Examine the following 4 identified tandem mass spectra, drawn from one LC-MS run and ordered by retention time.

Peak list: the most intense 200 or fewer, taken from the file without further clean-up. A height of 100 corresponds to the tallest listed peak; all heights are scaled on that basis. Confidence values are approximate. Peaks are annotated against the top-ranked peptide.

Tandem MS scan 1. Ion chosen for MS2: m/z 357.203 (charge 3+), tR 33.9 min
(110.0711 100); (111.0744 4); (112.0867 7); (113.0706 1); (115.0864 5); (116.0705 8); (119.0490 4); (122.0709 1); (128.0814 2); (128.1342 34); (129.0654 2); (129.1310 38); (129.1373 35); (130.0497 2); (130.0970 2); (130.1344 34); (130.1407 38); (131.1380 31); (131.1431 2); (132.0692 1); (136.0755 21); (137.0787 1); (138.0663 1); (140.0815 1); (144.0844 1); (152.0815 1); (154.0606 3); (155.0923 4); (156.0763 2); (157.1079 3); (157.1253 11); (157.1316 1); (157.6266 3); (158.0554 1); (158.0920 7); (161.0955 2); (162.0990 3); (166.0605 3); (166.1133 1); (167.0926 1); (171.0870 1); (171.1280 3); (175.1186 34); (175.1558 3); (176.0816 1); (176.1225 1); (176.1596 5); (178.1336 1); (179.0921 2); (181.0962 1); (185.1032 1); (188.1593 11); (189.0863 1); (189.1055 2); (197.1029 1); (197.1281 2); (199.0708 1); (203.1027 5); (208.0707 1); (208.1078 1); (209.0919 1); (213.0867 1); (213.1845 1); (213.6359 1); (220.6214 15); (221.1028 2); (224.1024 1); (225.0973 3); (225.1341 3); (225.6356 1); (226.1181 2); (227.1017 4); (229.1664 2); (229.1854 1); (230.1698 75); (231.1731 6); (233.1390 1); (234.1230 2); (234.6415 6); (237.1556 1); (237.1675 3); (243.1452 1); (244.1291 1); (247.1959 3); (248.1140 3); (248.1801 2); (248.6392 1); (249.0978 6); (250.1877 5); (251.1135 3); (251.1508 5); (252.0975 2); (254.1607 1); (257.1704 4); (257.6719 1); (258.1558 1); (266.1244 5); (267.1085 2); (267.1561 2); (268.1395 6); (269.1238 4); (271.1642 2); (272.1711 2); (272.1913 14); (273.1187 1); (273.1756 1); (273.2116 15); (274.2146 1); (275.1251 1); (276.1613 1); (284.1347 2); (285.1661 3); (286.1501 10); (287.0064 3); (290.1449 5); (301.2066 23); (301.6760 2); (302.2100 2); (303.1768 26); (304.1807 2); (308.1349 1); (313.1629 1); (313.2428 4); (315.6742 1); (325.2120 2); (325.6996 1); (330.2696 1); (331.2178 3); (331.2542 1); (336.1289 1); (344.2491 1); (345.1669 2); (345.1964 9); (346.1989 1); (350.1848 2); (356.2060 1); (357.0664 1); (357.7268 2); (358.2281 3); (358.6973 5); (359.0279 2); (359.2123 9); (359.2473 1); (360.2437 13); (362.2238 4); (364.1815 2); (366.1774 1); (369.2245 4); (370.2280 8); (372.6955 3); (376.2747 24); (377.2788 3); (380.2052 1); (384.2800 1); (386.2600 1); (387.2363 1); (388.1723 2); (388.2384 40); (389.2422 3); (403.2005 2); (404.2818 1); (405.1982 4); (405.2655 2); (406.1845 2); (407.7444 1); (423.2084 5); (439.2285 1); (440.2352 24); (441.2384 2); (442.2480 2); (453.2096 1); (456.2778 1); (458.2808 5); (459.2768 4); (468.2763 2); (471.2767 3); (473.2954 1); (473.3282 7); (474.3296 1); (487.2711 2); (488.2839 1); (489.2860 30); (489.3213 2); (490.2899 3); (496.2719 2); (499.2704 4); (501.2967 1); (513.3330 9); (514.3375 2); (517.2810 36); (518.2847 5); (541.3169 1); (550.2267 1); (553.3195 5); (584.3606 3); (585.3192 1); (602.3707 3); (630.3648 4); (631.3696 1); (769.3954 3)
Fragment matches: imm(H) (110.0711), imm(H)+i (111.0744), imm(R-NH3) (112.0867), reporter ion (128.1342), reporter ion (129.1310), reporter ion (129.1373), reporter ion (130.1344), reporter ion (130.1407), reporter ion (131.1380), reporter ion (131.1431), y1-H2O (157.1079), y1-NH3 (158.0920), y1 (175.1186), y1+i (176.1225), y3²⁺ (220.6214), intact tag (230.1698), intact tag+i (231.1731), internal-LH (251.1508), internal-HQ (266.1244), a1 (273.2116), a1+i (274.2146), y2-H2O (285.1661), y2-NH3 (286.1501), b1 (301.2066), b1+i (302.2100), y2 (303.1768), y2+i (304.1807), a2 (360.2437), b2-H2O (370.2280), b2 (388.2384), b2+i (389.2422), y3-NH3 (423.2084), y3 (440.2352), y3+i (441.2384), a3 (489.2860), a3+i (490.2899), b3-H2O (499.2704), b3 (517.2810), b3+i (518.2847), y4 (553.3195), a4 (602.3707), b4 (630.3648), b4+i (631.3696), y6 (769.3954)
Proposed sequence: [TMT6plex]-ASELHQR
Posterior probability: 99%
Elemental formula: C42[13C]4H77N14[15N]O14; Intensity explained: 64%; Backbone bonds with an ion: 6 of 6; Observed mass: 1068.587 Da

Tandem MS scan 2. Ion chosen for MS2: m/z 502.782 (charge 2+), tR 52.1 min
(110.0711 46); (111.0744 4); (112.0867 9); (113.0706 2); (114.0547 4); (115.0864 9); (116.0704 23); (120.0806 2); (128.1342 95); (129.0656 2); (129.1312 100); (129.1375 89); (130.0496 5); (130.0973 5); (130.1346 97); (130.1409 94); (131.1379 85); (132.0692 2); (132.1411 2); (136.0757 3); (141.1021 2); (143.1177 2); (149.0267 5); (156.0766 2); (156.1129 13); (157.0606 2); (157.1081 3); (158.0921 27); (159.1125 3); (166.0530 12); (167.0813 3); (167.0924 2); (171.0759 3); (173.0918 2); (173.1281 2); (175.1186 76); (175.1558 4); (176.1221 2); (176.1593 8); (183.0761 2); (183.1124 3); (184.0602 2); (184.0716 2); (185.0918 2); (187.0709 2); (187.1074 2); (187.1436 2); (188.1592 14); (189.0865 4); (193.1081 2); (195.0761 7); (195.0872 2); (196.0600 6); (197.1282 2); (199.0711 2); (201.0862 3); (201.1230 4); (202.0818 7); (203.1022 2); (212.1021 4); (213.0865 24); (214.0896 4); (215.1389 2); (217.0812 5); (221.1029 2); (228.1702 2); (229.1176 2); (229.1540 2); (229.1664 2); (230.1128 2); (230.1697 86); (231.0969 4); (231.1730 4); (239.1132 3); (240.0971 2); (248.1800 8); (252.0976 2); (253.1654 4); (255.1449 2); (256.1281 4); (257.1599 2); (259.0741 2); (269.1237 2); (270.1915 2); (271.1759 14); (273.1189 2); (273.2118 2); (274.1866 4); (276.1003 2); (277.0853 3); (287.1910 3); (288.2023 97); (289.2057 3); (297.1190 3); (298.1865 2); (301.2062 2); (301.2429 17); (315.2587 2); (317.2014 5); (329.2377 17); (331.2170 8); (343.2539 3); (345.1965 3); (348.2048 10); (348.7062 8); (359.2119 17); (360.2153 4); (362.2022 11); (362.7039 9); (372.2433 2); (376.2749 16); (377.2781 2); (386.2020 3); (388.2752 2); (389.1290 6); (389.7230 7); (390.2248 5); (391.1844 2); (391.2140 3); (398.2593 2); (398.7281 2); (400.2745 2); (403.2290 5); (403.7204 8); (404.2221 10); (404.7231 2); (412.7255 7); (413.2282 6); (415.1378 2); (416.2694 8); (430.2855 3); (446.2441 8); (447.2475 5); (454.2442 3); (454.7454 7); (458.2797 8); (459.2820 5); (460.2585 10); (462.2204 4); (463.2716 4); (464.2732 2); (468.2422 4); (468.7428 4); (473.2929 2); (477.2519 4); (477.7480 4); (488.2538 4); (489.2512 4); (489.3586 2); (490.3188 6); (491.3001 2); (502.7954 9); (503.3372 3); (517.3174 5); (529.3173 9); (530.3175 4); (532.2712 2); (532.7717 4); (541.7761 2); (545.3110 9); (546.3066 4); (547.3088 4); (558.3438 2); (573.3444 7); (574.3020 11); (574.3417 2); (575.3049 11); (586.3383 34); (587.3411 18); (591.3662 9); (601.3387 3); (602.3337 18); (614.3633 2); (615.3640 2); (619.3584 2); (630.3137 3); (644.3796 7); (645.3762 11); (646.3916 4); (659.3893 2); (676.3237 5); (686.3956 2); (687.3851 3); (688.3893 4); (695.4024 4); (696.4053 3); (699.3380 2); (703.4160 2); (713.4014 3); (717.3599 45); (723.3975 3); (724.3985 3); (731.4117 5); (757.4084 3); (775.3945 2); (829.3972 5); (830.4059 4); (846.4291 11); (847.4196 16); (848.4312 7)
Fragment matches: imm(R-NH3) (112.0867), reporter ion (128.1342), reporter ion (129.1312), reporter ion (129.1375), reporter ion (130.1346), reporter ion (130.1409), reporter ion (131.1379), reporter ion+i (132.1411), y1-H2O (157.1081), y1-NH3 (158.0921), y1 (175.1186), y1+i (176.1221), intact tag (230.1697), intact tag+i (231.1730), y2-H2O (270.1915), y2-NH3 (271.1759), y2 (288.2023), y2+i (289.2057), a1 (301.2429), b1 (329.2377), y3-NH3 (386.2020), a2 (388.2752), internal-SEGD (389.1290), b2-H2O (398.2593), y3 (403.2290), b2 (416.2694), a3 (517.3174), b3 (545.3110), a4 (574.3417), b4 (602.3337), y6 (676.3237), b5 (717.3599)
Proposed sequence: [TMT6plex]-VSEGDLR
Posterior probability: 98%
Elemental formula: C39[13C]4H74N11[15N]O15; Intensity explained: 55%; Backbone bonds with an ion: 6 of 6; Observed mass: 1003.549 Da

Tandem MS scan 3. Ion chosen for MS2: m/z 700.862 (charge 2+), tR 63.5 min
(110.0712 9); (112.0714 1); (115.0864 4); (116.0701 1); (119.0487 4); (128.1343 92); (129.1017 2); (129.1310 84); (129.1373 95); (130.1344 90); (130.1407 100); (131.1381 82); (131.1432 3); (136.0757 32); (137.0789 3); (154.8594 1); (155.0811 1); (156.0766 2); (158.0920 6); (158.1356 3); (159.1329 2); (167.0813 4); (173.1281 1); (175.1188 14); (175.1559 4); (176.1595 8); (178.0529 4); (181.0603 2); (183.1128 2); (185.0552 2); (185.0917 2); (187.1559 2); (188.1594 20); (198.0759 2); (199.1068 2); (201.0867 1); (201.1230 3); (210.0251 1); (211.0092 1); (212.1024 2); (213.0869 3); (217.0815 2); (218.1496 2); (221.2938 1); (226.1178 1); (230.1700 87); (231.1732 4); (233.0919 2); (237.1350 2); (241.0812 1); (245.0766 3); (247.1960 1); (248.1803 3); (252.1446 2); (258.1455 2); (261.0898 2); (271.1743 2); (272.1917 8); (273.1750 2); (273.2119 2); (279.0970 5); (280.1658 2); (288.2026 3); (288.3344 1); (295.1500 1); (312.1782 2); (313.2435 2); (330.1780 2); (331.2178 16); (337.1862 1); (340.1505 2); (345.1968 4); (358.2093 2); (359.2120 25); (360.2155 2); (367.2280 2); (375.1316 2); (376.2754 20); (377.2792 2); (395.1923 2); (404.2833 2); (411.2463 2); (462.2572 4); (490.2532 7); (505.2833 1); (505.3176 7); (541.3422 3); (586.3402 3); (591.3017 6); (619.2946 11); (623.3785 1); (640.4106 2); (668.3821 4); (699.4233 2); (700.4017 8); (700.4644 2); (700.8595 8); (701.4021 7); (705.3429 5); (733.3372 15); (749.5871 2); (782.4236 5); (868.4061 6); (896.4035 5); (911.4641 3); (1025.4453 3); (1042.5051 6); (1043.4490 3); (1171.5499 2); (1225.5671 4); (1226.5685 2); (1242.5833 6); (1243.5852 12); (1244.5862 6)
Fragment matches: reporter ion (128.1343), reporter ion (129.1310), reporter ion (129.1373), reporter ion (130.1344), reporter ion (130.1407), reporter ion (131.1381), reporter ion (131.1432), imm(Y) (136.0757), imm(Y)+i (137.0789), intact tag (230.1700), intact tag+i (231.1732), a1 (331.2178), b1 (359.2120), b1+i (360.2155), internal-MEN (375.1316), y1 (376.2754), y1+i (377.2792), a2 (462.2572), b2 (490.2532), y2 (505.3176), a3 (591.3017), b3 (619.2946), y3 (668.3821), precursor²⁺ (700.8595), a4 (705.3429), b4 (733.3372), y4 (782.4236), a5 (868.4061), b5 (896.4035), y5 (911.4641), b6 (1025.4453), y6 (1042.5051)
Proposed sequence: [TMT6plex]-EMENYEK[TMT6plex]
Posterior probability: 99%
Elemental formula: C55[13C]8H99N11[15N]2O20S; Intensity explained: 76%; Backbone bonds with an ion: 6 of 6; Observed mass: 1399.709 Da

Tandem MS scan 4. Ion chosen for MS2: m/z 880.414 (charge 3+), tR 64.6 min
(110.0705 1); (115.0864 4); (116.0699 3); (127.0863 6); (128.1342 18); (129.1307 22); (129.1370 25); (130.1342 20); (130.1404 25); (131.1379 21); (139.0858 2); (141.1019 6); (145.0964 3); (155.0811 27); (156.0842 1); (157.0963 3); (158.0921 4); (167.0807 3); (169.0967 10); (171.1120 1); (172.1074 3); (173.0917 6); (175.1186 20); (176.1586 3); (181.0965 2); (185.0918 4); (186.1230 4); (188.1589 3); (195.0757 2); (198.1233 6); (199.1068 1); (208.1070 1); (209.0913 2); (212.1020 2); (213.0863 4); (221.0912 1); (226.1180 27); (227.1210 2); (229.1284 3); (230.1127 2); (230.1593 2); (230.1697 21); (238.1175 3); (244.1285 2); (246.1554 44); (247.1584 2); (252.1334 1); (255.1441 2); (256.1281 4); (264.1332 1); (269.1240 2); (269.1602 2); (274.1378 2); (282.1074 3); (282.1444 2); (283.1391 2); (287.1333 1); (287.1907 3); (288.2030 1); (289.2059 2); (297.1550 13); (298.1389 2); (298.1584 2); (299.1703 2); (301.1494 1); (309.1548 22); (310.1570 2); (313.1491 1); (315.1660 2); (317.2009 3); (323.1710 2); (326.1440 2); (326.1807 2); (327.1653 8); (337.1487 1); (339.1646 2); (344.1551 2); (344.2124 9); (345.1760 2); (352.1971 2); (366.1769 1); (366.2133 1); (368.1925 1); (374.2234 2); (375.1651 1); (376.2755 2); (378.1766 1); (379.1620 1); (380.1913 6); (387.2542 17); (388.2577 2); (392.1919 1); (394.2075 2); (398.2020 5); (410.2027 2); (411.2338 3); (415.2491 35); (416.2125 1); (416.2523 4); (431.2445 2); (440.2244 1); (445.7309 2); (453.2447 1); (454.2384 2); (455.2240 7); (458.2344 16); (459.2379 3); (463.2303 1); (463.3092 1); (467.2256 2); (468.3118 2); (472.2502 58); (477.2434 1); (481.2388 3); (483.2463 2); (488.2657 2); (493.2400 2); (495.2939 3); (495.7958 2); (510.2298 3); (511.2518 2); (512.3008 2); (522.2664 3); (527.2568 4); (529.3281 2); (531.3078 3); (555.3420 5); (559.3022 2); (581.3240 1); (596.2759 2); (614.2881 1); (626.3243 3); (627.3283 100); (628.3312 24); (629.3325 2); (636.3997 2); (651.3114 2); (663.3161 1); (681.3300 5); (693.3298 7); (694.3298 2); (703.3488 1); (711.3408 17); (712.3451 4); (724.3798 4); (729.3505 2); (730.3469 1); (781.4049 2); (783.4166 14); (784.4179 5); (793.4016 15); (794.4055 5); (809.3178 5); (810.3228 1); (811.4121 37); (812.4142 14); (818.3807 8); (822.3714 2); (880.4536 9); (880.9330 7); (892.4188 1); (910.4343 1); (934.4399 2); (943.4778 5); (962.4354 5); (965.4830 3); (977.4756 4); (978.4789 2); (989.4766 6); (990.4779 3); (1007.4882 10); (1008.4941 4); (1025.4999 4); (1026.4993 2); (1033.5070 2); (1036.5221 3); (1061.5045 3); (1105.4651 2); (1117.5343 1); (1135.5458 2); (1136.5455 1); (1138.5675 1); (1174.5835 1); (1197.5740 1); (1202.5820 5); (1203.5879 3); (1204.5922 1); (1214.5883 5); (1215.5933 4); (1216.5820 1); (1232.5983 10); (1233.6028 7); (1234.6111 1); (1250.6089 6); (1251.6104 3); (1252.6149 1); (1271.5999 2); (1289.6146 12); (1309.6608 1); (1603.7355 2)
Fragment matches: internal-PG-CO (127.0863), reporter ion (128.1342), reporter ion (129.1307), reporter ion (129.1370), reporter ion (130.1342), reporter ion (130.1404), reporter ion (131.1379), internal-AP-CO (141.1019), internal-AT-CO (145.0964), internal-PG (155.0811), internal-PG+i (156.0842), internal-PS-CO (157.0963), y1-NH3 (158.0921), internal-PS-H2O (167.0807), internal-AP (169.0967), internal-TP-CO (171.1120), internal-AT (173.0917), y1 (175.1186), y3²⁺ (181.0965), internal-PS (185.0918), internal-QP-CO (198.1233), internal-TP (199.1068), internal-GAT-H2O (212.1020), internal-PD (213.0863), internal-QP (226.1180), internal-QP+i (227.1210), y2-NH3 (229.1284), internal-GAT (230.1127), intact tag (230.1697), internal-TPG-H2O (238.1175), internal-ATA (244.1285), y2 (246.1554), y2+i (247.1584), internal-TPG (256.1281), y5-H3PO4²⁺ (264.1332), internal-TAT (274.1378), internal-PSP (282.1444), b1 (287.1907), internal-PAQ (297.1550), internal-PAQ+i (298.1584), internal-GATA (301.1494), internal-QPS (313.1491), internal-PGAP (323.1710), internal-PGAT (327.1653), internal-PSPG (339.1646), y3-NH3 (344.1551), b2 (344.2124), internal-ATAT (345.1760), internal-APAQ (368.1925), a3 (387.2542), a3+i (388.2577), internal-PAQP (394.2075), internal-PGATA (398.2020), internal-PSPGA (410.2027), b3 (415.2491), b3+i (416.2523), y4-H2O (440.2244), y4 (458.2344), y4+i (459.2379), internal-PAQPS (481.2388), internal-PSPGAT (511.2518), b4 (512.3008), internal-PGAPAQ (522.2664), y5-H3PO4 (527.2568), y6-H3PO4 (614.2881), b5 (627.3283), b5+i (628.3312), b5+2i (629.3325), y7-H3PO4 (711.3408), y7-H3PO4+i (712.3451), b6 (724.3798), a7 (783.4166), a7+i (784.4179), b7-H2O (793.4016), b7-H2O+i (794.4055), y7 (809.3178), y7+i (810.3228), b7 (811.4121), b7+i (812.4142), y9-H3PO4 (910.4343), b9 (965.4830), y10-H3PO4 (1007.4882), y10-H3PO4+i (1008.4941), b10 (1036.5221), y10 (1105.4651), y12-H3PO4 (1135.5458), y12-H3PO4+i (1136.5455), y13-H3PO4 (1232.5983), y13-H3PO4+i (1233.6028), y13-H3PO4+2i (1234.6111), b13 (1309.6608)
Proposed sequence: [TMT6plex]-GGAPDPSPGATATPGAPAQPSS[Phospho]PDAR
Posterior probability: 95%
Elemental formula: C105[13C]4H173N31[15N]O42P; Intensity explained: 69%; Backbone bonds with an ion: 16 of 25; Observed mass: 2638.220 Da

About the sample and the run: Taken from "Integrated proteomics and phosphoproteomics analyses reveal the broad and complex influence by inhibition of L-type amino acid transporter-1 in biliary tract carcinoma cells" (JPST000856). The specimen is from Homo sapiens. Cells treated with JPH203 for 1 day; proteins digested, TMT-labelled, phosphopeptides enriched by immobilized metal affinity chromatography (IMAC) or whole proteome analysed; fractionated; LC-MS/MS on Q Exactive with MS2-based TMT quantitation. The sample: strain: KKU-213; material: biliary tract cancer cells; extract: whole proteome. Digestion: trypsin. For these measurements the instrument was Q Exactive.